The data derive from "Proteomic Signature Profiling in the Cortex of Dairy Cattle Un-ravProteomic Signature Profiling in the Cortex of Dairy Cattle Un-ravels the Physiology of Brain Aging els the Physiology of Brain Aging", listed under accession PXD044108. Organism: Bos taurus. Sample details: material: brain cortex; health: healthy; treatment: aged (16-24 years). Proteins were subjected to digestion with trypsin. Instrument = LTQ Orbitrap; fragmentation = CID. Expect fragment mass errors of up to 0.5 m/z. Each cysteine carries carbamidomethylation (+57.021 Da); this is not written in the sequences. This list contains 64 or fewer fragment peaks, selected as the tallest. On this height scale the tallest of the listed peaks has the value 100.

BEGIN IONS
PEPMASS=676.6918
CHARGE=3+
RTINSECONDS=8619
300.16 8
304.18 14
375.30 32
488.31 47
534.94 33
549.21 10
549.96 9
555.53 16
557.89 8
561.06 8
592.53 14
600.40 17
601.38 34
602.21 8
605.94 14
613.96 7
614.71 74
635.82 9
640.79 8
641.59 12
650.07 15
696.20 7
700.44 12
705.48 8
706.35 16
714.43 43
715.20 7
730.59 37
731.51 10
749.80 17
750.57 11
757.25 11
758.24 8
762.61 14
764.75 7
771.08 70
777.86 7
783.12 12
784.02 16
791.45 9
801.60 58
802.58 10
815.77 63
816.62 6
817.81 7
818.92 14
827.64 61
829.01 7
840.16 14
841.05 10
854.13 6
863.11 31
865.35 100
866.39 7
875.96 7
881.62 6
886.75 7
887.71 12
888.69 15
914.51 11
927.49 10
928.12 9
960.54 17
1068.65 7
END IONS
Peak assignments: 304.18: y2; 375.30: y3; 488.31: y4; 601.38: y5; 730.59: y6; 801.60: y7; 914.51: y8; 1068.65: y10; 534.94: y10++; 555.53: b4; 960.54: b7; 557.89: b9++; 614.71: b10++; 650.07: b11++; 714.43: b12++; 771.08: b13++; 827.64: b14++; 863.11: b15++; 705.48: b12-H2O++; 854.13: b15-H2O++; 927.49: b16++ or y16-H2O++; 602.21: y5 iso1; 731.51: y6 iso1; 802.58: y7 iso1
Interpretation: RWLVMCNPGLAEIIAER (confident, 99%)
Theoretical neutral mass: 2027.0445 Da; Mass error: +4.5 ppm; Intensity explained: 54%; Cleavages seen: 9 of 16; Stretches of unproven order: R1-V4, M5-N7, P8-G9, E16-R17